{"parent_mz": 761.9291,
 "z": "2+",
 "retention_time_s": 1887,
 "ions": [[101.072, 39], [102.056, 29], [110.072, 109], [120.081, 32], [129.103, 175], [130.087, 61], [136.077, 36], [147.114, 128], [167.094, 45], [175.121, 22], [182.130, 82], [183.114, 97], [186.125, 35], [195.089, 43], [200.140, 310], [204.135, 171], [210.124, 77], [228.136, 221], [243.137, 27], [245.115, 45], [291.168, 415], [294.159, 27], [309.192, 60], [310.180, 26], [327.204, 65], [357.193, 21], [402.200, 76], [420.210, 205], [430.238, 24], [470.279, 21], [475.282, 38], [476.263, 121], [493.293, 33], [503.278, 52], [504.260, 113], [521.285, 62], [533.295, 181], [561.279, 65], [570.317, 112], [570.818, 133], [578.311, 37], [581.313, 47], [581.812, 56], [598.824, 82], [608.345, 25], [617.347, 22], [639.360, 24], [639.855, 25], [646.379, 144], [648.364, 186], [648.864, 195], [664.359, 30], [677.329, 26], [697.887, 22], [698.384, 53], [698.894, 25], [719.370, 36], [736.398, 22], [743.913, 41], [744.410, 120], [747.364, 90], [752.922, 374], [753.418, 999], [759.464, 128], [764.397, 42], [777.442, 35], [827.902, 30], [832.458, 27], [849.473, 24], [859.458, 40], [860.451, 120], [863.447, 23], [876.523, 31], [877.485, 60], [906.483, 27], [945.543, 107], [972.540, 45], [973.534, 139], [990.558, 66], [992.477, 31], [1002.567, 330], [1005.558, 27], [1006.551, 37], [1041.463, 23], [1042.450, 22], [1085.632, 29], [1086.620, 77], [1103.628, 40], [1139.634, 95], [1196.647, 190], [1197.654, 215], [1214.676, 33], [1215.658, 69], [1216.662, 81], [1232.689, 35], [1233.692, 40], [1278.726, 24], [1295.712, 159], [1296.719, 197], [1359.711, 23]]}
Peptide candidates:
- QVVGHGWLLLESGK, probability 99%
Calculated monoisotopic mass: 1521.8304 Da; Mass error: +8.7 ppm; Cleavages seen: 13 of 13
Peak labels: 147.114 = y1 | 204.135 = y2 | 291.168 = y3 | 420.210 = y4 | 533.295 = y5 | 646.379 = y6 | 759.464 = y7 | 945.543 = y8 | 1002.567 = y9 | 1139.634 = y10 | 570.317 = y10++ | 1196.647 = y11 | 598.824 = y11++ | 1295.712 = y12 | 648.364 = y12++ | 697.887 = y13++ | 228.136 = b2 | 327.204 = b3 | 521.285 = b5 | 578.311 = b6 | 764.397 = b7 | 990.558 = b9 | 1103.628 = b10 | 1232.689 = b11 | 129.103 = y1-H2O | 130.087 = y1-NH3 | 186.125 = y2-H2O | 402.200 = y4-H2O | 639.360 = y12-H2O++ | 639.855 = y12-NH3++ | 210.124 = b2-H2O | 309.192 = b3-H2O | 310.180 = b3-NH3 | 503.278 = b5-H2O | 504.260 = b5-NH3 | 561.279 = b6-NH3 | 747.364 = b7-NH3 | 859.458 = b8-H2O | 860.451 = b8-NH3 | 430.238 = b8-H2O++ | 972.540 = b9-H2O | 973.534 = b9-NH3 | 1085.632 = b10-H2O | 1086.620 = b10-NH3 | 1214.676 = b11-H2O | 1215.658 = b11-NH3 | 1359.711 = b13-NH3 | 101.072 = a1 | 200.140 = a2 | 493.293 = a5 | 752.922 = p-H2O++ | 753.418 = p-NH3++ | 167.094 = internal GH-CO | 195.089 = internal GH | 243.137 = internal LE | 294.159 = internal VGH | 357.193 = internal GWL | 470.279 = internal GWLL | 102.056 = immonium E | 110.072 = immonium H | 570.818 = y10++ 13C | 648.864 = y12++ 13C | 1197.654 = y11 13C | 1216.662 = b11-NH3 13C | 1233.692 = b11 13C | 1296.719 = y12 13C

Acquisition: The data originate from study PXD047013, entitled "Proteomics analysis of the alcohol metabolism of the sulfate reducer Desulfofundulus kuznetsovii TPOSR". The biological source of the sample is Desulfofundulus sp. TPOSR. The sample: strain: TPOSR (DSM 110707); genome: GCF_011393055.1; material: cells; treatment: lactate (20 mM) as electron donor; time: mid-exponential phase. enzyme=trypsin. For these measurements the instrument was Orbitrap Exploris 480 and fragmentation was done by HCD.